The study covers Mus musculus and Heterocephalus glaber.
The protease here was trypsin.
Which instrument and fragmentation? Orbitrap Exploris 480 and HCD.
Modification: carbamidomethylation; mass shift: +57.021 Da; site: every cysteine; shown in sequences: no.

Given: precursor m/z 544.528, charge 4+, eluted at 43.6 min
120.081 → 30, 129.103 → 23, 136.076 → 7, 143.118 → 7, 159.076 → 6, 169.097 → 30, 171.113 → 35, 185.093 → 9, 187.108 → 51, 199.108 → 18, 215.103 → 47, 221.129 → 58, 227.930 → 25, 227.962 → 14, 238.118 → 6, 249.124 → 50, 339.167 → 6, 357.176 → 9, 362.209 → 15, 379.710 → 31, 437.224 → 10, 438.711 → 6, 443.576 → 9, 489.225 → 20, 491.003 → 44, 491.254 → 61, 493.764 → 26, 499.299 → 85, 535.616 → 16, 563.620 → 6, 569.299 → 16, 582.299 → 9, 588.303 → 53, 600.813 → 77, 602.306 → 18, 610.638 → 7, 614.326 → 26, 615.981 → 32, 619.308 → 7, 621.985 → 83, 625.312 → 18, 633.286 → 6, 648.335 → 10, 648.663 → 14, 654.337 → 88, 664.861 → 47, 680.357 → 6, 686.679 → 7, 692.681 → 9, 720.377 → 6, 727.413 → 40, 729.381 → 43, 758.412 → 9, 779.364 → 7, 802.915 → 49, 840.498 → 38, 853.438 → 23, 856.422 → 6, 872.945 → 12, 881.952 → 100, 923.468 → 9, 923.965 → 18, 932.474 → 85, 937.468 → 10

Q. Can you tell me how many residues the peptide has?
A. Peptide length = 19 residues.

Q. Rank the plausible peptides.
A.
1. VDPTGTFEKDVIDRLPCGR	99%

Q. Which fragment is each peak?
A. 881.952 (y15++), 654.337 (y17+++), 932.474 (y16++), 621.985 (y16+++), 600.813 (y10++), 491.254 (y17++++ isotope), 221.129 (internal-TF-CO), 588.303 (y15+++), 187.108 (a2+), 249.124 (internal-TF), 802.915 (y13++), 664.861 (y11++), 215.103 (b2+), 491.003 (y17++++), 729.381 (y12++), 171.113 (internal-PT-CO), 379.710 (y6++), 120.081 (imm. F), 493.764 (y8++), 853.438 (y14++), 489.225 (y4+), 602.306 (y5+), 199.108 (internal-PT), 923.965 (y16-NH3++), 535.616 (y13+++), 569.299 (y14+++), 648.663 (b17+++), 872.945 (y15-H2O++), 437.224 (y7++), 443.576 (y11+++), 758.412 (y6+), 923.468 (y16-H2O++), 357.176 (internal-PTGT), 692.681 (y18+++), 720.377 (y12-H2O++), 633.286 (internal-PTGTFE), 159.076 (internal-TG)